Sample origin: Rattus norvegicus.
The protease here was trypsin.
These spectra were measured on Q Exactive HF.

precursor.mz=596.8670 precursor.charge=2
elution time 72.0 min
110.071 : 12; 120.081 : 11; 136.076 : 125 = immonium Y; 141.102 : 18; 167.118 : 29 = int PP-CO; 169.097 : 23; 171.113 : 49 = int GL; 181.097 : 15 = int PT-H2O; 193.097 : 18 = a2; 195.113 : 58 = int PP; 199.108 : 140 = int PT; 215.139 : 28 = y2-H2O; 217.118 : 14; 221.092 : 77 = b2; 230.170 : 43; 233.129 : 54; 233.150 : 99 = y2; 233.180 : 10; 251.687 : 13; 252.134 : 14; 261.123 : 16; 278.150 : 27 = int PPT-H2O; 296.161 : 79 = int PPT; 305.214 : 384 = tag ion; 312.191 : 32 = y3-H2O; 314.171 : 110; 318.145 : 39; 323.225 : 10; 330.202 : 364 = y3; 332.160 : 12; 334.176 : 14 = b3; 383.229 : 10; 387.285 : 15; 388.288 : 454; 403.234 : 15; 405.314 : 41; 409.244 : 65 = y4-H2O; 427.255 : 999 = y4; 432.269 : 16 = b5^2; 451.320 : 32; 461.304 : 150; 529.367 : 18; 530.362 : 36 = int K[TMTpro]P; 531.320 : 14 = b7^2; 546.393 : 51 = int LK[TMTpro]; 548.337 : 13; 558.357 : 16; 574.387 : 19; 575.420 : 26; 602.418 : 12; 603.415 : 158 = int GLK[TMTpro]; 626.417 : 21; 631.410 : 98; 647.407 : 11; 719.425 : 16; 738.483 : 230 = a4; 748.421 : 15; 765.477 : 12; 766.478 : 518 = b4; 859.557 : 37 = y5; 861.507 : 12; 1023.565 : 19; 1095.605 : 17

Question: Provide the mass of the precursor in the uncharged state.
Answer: 1191.719 Da, where the mass equals 2 times (m/z − 1.00728).

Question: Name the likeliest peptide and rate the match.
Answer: YGLK[TMTpro]PPTL
Posterior probability: 0.99

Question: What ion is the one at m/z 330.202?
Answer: Ion y3 is the peak at m/z 330.202: the last 3 residues (PTL), charge 1+.

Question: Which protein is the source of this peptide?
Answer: Mitochondrial import receptor subunit TOM70 (Tomm70, Q75Q39), residues 603 to 610.

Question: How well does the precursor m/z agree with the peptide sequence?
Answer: Calculation gives m/z 596.8667, hence an error of +0.5 ppm.

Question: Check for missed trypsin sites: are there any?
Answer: The peptide contains none.